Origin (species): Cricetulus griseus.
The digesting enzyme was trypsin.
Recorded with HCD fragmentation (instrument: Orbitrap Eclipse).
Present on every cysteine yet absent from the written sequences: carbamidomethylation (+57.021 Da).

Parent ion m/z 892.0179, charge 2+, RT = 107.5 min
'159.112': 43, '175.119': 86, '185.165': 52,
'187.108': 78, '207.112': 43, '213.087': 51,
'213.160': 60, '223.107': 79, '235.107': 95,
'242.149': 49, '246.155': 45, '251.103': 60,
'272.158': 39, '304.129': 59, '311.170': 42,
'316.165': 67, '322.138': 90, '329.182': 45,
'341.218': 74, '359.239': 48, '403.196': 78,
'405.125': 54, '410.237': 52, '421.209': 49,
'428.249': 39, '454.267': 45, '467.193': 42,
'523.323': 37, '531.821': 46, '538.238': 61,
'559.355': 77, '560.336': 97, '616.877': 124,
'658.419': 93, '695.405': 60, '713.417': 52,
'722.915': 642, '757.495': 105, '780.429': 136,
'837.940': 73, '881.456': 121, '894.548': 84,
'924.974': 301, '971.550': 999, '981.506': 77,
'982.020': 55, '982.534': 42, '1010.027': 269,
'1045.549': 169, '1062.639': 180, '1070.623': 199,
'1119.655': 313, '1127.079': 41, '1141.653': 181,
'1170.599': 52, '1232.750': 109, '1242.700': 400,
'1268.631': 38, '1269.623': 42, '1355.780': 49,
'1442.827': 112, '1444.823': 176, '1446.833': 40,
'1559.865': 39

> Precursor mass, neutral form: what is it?
That works out to 1782.021 Da: (m/z − 1.00728) × 2.

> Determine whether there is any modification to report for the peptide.
None to report.

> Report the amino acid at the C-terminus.
It is arginine (R).

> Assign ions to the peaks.
y1 +R = 175.119, y9 = 971.550, y10 +V = 1070.623, y11 +A = 1141.653, y12 +T = 1242.700, y13 +L = 1355.780, y14 +S = 1442.827, b2 +VL = 213.160, b3 +Q = 341.218, b4 +S = 428.249, b7 +LTA = 713.417, b4-H2O = 410.237, b5-H2O = 523.323, b7-H2O = 695.405, a2 = 185.165, int(TAV) = 272.158, int(LQS-H2O) = 311.170, int(LQS) = 329.182

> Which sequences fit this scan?
VLQSLTAVPELGSLTVR, near certain, 99%
Likely co-fragmented peptide: VSFSYAGLSSDDPDLGPAHVVTVIAR, charge 3, m/z 891.79; its peaks: b2 = 187.108, y2 = 246.155, y3 = 359.239, b4 = 421.209, y5 = 559.355, y6 = 658.419, y7 = 757.495, y8 = 894.548, y10 = 1062.639, y11 = 1119.655, y12 = 1232.750, y14 = 1444.823